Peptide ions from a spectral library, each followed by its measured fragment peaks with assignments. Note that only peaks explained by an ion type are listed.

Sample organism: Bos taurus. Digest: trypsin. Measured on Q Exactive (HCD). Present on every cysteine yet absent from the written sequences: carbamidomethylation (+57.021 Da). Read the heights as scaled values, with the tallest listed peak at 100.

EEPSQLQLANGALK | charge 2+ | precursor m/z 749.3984
[147.113,19] y(1)+
[185.092,13] int. PS
[231.098,16] a(2)+
[241.082,12] b(2)-H2O+
[242.151,13] int. QL
[259.093,10] b(2)+
[260.197,10] y(2)+
[295.141,18] int. PSQ-H2O
[313.151,27] int. PSQ
[426.233,12] int. PSQL
[502.300,13] y(5)+
[573.339,35] y(6)+
[611.846,13] y(12)-NH3++
[620.357,100] y(12)++
[686.423,34] y(7)+
[797.455,11] y(8)-NH3+
[814.477,42] y(8)+
[927.567,41] y(9)+
[1055.620,12] y(10)+
[1142.662,12] y(11)+
[1239.709,25] y(12)+
Conf.: 99%

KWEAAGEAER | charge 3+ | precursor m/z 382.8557
[175.119,72] y(1)+
[304.161,23] y(2)+
[375.198,100] y(3)+
[444.223,14] b(3)+
[504.236,23] y(4)+
[515.261,54] b(4)+
[561.263,66] y(5)+
[586.297,13] b(5)+
[643.317,15] b(6)+
Conf.: 99%

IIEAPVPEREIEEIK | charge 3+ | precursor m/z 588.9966
[147.113,22] y(1)+
[199.180,86] a(2)+
[201.087,4] int. EA
[215.138,5] int. IE-CO
[227.175,34] b(2)+
[243.134,8] int. IE
[260.197,26] y(2)+
[314.170,5] int. IEA
[356.217,10] b(3)+
[389.240,4] y(3)+
[571.807,20] y(9)++
[669.866,53] y(11)++
[705.386,42] y(12)++
[760.903,21] y(13)-H2O++
[769.906,100] y(13)++
[826.450,21] y(14)++
[1142.610,22] y(9)+
Conf.: 99%

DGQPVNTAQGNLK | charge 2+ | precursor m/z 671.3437
[147.113,16] y(1)+
[169.134,16] int. PV-CO
[172.072,12] int. GN
[173.056,19] b(2)+
[186.087,7] int. GQ
[197.129,13] int. PV
[283.104,11] b(3)-H2O+
[301.113,25] b(3)+
[311.170,9] int. PVN
[431.262,11] y(4)+
[521.289,51] y(10)++
[559.322,10] y(5)+
[576.313,11] y(11)-H2O++
[630.356,16] y(6)+
[731.403,13] y(7)+
[828.426,8] y(8)-NH3+
[845.452,42] y(8)+
[944.511,15] y(9)+
[1024.545,8] y(10)-NH3+
[1041.572,100] y(10)+
Conf.: 99%